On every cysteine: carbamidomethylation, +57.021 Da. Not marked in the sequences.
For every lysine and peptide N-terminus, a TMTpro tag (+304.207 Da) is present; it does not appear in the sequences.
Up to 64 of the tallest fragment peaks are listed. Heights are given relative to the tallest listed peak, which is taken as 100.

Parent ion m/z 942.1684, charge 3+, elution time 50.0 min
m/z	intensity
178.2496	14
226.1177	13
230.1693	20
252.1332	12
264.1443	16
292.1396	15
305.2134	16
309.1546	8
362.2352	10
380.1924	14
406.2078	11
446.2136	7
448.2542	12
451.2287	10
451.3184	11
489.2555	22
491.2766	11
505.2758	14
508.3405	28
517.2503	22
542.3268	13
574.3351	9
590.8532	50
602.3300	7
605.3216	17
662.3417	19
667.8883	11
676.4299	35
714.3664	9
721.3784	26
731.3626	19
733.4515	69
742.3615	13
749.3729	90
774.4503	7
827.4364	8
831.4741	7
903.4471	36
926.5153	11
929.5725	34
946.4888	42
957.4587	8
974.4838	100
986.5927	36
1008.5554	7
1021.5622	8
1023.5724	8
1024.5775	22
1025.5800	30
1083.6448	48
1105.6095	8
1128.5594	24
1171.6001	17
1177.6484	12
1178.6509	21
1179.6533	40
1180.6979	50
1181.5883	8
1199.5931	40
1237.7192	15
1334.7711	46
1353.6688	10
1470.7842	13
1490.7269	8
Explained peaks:
974.4838 → b8
749.3729 → b5
733.4515 → y5
1180.6979 → y10
590.8532 → y10²⁺
1083.6448 → y9
1334.7711 → y12
946.4888 → a8
1199.5931 → b11
986.5927 → y8
903.4471 → b7
676.4299 → y4
929.5725 → y7
508.3405 → y2
721.3784 → a5
1128.5594 → b10
517.2503 → int. PGAPGH
662.3417 → b4
731.3626 → b5-H2O
605.3216 → b3
1171.6001 → a11
305.2134 → cleaved tag
292.1396 → int. PGH
1237.7192 → y11
380.1924 → int. PGAPG
505.2758 → int. PPGPVG
542.3268 → y9²⁺
226.1177 → int. PGA
252.1332 → int. PGP
448.2542 → int. PPGPV
491.2766 → b2
667.8883 → y12²⁺
451.3184 → y1
406.2078 → int. PGPPG
1353.6688 → b13
362.2352 → b1
451.2287 → int. PGAPGA
1490.7269 → b14
1181.5883 → b11-H2O
309.1546 → int. GPPG
957.4587 → b8-NH3
446.2136 → int. PGHPG
Assignment: GENGSPGAPGAPGHPGPPGPVGPAGK - confident, 99%
Modifications: only the fixed ones | Error: -2.8 ppm | Backbone bonds with an ion: 20 of 25 | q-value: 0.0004 | Protein match: Collagen alpha-1(III) chain (COL3A1, P02461) | Location: 1035-1060 | Taxon: Homo sapiens | Residues whose order the peaks leave open: P6-G7, P9-G10, P12-G13, P20-V21, P23-A24

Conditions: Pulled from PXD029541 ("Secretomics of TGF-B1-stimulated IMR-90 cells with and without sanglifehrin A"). The sample originates from Homo sapiens. Conditioned medium (secretome) of IMR-90 fibroblasts; trypsin digestion, TMT labelling, pooling and fractionation; LC-MS/MS on an Orbitrap Fusion Lumos. Experimental condition: strain: IMR-90; material: lung fibroblast culture supernatant (secretome); method: TMT multiplexed, Orbitrap Fusion Lumos; extract: tryptic peptides. Proteins were subjected to digestion with trypsin.